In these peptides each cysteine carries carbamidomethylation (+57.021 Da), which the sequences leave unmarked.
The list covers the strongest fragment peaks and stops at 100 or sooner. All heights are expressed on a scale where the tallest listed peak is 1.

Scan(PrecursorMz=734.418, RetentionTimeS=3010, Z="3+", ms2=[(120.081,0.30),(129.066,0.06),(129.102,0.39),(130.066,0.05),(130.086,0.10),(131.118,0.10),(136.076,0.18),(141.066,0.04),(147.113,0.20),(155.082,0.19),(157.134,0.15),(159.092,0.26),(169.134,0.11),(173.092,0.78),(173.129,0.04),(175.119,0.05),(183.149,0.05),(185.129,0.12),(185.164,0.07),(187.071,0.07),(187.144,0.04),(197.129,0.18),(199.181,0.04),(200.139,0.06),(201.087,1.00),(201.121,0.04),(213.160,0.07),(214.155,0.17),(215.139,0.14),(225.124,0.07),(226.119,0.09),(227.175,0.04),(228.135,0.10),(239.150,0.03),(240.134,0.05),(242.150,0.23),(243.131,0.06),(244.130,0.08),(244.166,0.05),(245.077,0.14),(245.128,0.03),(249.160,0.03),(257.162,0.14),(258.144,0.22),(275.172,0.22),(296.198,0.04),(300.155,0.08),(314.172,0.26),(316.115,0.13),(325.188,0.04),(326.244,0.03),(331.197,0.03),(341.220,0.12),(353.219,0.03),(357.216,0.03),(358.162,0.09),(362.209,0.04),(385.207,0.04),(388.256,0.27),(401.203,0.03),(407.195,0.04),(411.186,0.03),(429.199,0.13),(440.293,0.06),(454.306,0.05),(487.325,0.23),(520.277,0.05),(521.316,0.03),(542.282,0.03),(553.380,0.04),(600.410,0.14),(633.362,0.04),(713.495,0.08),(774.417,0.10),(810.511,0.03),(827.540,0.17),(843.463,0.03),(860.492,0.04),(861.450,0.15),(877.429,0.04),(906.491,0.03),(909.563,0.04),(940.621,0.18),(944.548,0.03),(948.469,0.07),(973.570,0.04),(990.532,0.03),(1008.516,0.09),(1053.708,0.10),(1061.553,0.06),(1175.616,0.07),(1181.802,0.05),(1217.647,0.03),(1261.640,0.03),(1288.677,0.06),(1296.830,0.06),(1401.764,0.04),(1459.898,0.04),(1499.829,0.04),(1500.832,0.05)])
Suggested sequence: AELADELYDKILNLIVIQK
Match probability: 0.99
Not ruled out: none found
Modifications: none; Share of listed intensity explained: 67%; Precursor neutral mass: 2200.232 Da; Stretches of unproven order: A1-E2, D5-L7
Annotation: 129.102 is y1-H2O, 130.086 is y1-NH3, 136.076 is imm(Y), 147.113 is y1, 157.134 is int. LA-CO, 173.092 is a2, 185.129 is int. LA, 185.164 is int. IV-CO, 187.071 is int. AD, 199.181 is int. IL-CO, 200.139 is int. LN-CO, 201.087 is b2, 213.160 is int. IV, 214.155 is int. IQ-CO, 227.175 is int. IL, 228.135 is int. LN, 242.150 is int. IQ, 244.130 is int. DK, 244.166 is y4++, 245.077 is int. DE, 257.162 is y2-H2O, 258.144 is y2-NH3, 275.172 is y2, 300.155 is int. LAD, 314.172 is b3, 316.115 is int. ADE, 326.244 is int. LIV, 341.220 is int. ILN, 357.216 is a4, 358.162 is int. DEL, 385.207 is b4, 388.256 is y3, 407.195 is int. YDK, 429.199 is int. ELAD, 454.306 is int. ILNL, 487.325 is y4, 520.277 is int. LYDK, 600.410 is y5, 713.495 is y6, 810.511 is y7-NH3, 827.540 is y7, 940.621 is y8, 944.548 is y16++, 1053.708 is y9, 1181.802 is y10, 1261.640 is b11, 1296.830 is y11, 1459.898 is y12

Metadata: Protein cleavage by trypsin. MS2 spectra: HCD, acquired on Q Exactive HF.